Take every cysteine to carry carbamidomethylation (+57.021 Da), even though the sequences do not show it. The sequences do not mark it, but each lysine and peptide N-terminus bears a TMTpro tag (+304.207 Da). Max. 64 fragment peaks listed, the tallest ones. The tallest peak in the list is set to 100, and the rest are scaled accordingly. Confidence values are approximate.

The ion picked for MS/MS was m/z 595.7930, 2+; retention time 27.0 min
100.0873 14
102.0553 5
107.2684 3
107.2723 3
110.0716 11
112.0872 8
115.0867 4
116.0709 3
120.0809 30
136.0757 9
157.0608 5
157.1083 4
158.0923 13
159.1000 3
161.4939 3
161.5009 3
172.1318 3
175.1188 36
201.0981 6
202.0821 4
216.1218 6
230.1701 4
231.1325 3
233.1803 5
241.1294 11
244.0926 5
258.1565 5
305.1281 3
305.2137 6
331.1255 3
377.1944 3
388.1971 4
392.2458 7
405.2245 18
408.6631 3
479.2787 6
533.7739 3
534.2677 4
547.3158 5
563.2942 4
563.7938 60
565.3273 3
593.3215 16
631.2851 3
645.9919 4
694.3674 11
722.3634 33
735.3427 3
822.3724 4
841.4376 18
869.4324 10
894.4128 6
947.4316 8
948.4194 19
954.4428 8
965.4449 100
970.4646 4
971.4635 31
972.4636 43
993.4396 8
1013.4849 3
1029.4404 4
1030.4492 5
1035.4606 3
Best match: SSNEFM[+15.9949]R (very strong, 98%)
Modified residues: oxidation on M6
Elemental formula: C43[13C]7H80N12[15N]2O17S
Mass error: -0.6 ppm
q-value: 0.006
Organism: Homo sapiens
Measured neutral mass: 1189.571 Da
Order not shown by the fragments: none
Explained peaks:
E immonium	102.0553
R-NH3 immonium	112.0872
F immonium	120.0809
y1-H2O	157.1083
y1-NH3	158.0923
y1	175.1188
y2-CH4SO	258.1565
y2-NH3	305.1281
intact tag	305.2137
internal SNE	331.1255
b1	392.2458
y3-CH4SO	405.2245
b2	479.2787
y4-CH4SO	534.2677
precursor-CH4SO²⁺	563.7938
a3	565.3273
b3	593.3215
a4	694.3674
b4	722.3634
y6-CH4SO	735.3427
a5	841.4376
b5	869.4324

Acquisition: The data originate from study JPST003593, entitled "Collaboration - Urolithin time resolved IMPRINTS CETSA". This one is from Homo sapiens. Experimental condition: strain: HEK293; material: cells; fraction: 2. The protease here was trypsin. The spectra come from Q Exactive, and fragmentation was by HCD.